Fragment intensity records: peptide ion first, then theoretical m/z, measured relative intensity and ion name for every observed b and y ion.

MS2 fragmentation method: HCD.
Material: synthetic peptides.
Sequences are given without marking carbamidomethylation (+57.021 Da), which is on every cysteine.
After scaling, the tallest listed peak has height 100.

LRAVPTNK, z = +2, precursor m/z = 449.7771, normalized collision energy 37
#1 147.113/44 y1
#2 261.156/21 y2
#3 270.192/15 b2
#4 341.230/22 b3
#5 362.203/8 y3
#6 440.298/100 b4
#7 459.256/12 y4
#8 537.351/3 b5
#9 629.362/3 y6
#10 638.398/38 b6
#11 752.441/22 b7

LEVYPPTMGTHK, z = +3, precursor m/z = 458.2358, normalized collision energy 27
#1 147.113/3 y1
#2 221.624/1 y4^2
#3 243.134/36 b2
#4 284.172/3 y2
#5 287.144/1 y5^2
#6 337.668/1 y6^2
#7 342.202/8 b3
#8 385.219/1 y3
#9 386.195/7 y7^2
#10 434.721/100 y8^2
#11 442.241/7 y4
#12 505.266/5 b4
#13 516.253/9 y9^2
#14 565.787/1 y10^2
#15 573.281/9 y5
#16 602.318/4 b5
#17 630.308/1 y11^2
#18 674.329/7 y6
#19 699.371/1 b6
#20 771.382/20 y7
#21 800.419/1 b7
#22 868.435/23 y8
#23 1031.498/2 y9

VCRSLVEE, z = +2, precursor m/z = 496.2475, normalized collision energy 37
#1 148.060/47 y1
#2 252.123/2 b4^2
#3 277.103/4 y2
#4 308.665/3 b5^2
#5 416.207/15 b3
#6 489.255/7 y4
#7 503.239/30 b4
#8 616.324/100 b5
#9 715.392/52 b6
#10 732.389/7 y6
#11 844.435/16 b7
#12 892.419/14 y7

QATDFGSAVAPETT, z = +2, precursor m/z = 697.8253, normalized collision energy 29
#1 120.066/11 y1
#2 200.103/7 b2
#3 221.113/34 y2
#4 301.151/3 b3
#5 350.156/3 y3
#6 416.178/4 b4
#7 447.209/100 y4
#8 518.246/40 y5
#9 563.246/4 b5
#10 707.299/6 b7
#11 778.337/14 b8
#12 877.405/11 b9
#13 948.442/18 b10
#14 1174.537/3 b12

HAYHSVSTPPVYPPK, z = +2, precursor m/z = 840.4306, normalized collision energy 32
#1 147.113/5 y1
#2 209.103/17 b2
#3 244.166/27 y2
#4 341.218/100 y3
#5 372.167/14 b3
#6 504.282/12 y4
#7 509.226/7 b4
#8 539.259/5 b10^2
#9 588.793/6 b11^2
#10 596.258/6 b5
#11 654.851/3 y12^2
#12 695.326/9 b6
#13 736.383/2 y13^2
#14 782.358/4 b7
#15 797.456/18 y7
#16 883.406/14 b8
#17 985.535/7 y9
#18 1084.604/3 y10
#19 1171.636/9 y11
#20 1176.580/8 b11
#21 1308.695/8 y12
#22 1339.643/21 b12

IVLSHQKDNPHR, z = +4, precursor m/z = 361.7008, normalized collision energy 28
#1 175.119/24 y1
#2 205.119/21 y3^2
#3 213.160/21 b2
#4 312.178/12 y2
#5 344.509/53 y8^3
#6 373.520/60 y9^3
#7 409.231/31 y3
#8 411.215/70 y10^3
#9 444.237/41 y11^3
#10 447.731/8 y7^2
#11 516.260/32 y8^2
#12 523.274/19 y4
#13 559.776/100 y9^2
#14 616.318/30 y10^2
#15 638.300/16 y5
#16 894.454/14 y7

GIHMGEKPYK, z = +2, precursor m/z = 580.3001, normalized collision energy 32
#1 147.113/36 y1
#2 308.172/59 b3
#3 310.176/8 y2
#4 407.229/51 y3
#5 439.212/9 b4
#6 495.247/100 y8^2
#7 507.247/7 b9^2
#8 535.324/14 y4
#9 625.276/9 b6
#10 664.366/4 y5
#11 721.388/46 y6
#12 753.371/11 b7
#13 852.428/42 y7
#14 989.487/8 y8
#15 1013.487/7 b9

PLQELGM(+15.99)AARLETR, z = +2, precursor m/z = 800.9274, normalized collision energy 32
#1 175.119/32 y1
#2 211.144/7 b2
#3 276.167/100 y2
#4 339.203/20 b3
#5 405.209/3 y3
#6 468.245/15 b4
#7 518.293/7 y4
#8 567.308/10 y10^2
#9 581.329/5 b5
#10 695.859/4 y12^2
#11 1325.688/23 b12